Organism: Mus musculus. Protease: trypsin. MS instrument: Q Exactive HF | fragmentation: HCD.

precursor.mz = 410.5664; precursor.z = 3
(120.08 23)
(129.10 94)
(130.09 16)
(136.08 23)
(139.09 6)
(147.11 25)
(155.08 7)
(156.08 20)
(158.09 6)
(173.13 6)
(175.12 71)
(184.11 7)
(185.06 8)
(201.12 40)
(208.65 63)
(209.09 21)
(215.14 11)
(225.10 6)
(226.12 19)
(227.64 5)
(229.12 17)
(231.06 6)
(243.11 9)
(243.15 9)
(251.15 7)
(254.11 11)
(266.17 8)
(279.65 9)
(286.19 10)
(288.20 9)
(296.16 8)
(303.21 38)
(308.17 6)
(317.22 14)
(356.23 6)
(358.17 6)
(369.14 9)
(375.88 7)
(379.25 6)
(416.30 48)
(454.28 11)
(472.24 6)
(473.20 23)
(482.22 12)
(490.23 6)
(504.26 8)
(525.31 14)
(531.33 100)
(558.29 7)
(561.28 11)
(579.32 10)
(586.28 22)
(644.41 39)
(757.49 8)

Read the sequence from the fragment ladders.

The neutral mass calculated from the precursor m/z 410.5664 and charge 3+ is 1228.677 Da.

We read the y series from the C-terminus, starting from water plus a proton (19.018):
y1 175.12: +156.10 = R
y2 303.21: +128.09 = K
y3 416.30: +113.09 = L/I
y4 531.33: +115.03 = D
y5 644.41: +113.08 = L/I
y6 757.49: +113.08 = L/I
Mass difference, last y ion to MH+: 472.19 = a gap (residues unknown)

Reading the b ions from the N-terminus, with a proton (1.007) as the start:
b2 243.15: +242.14 = a gap that may be E + L/I, or K + N (this step gives no order)
b3 358.17: +115.02 = D
b4 473.20: +115.03 = D
b5 586.28: +113.08 = L/I

What the steps support is [242.14]DDLLDLKR; they leave the rest open. L is written for L/I.

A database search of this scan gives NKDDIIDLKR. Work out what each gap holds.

Gap 242.14 -> NK (242.138)
Peptide mass: 1228.678 Da (calculated).

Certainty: very high, 98%
Interpreted peaks: {"158.09": "y1-NH3", "175.12": "y1", "201.12": "int(DI-CO)", "208.65": "y3++", "226.12": "b2-NH3", "229.12": "int(DI)", "231.06": "int(DD)", "243.15": "b2", "266.17": "y4++", "286.19": "y2-NH3", "303.21": "y2", "358.17": "b3", "379.25": "y6++", "416.30": "y3", "472.24": "int(KDDI)", "473.20": "b4", "531.33": "y4", "586.28": "b5", "644.41": "y5", "757.49": "y6"}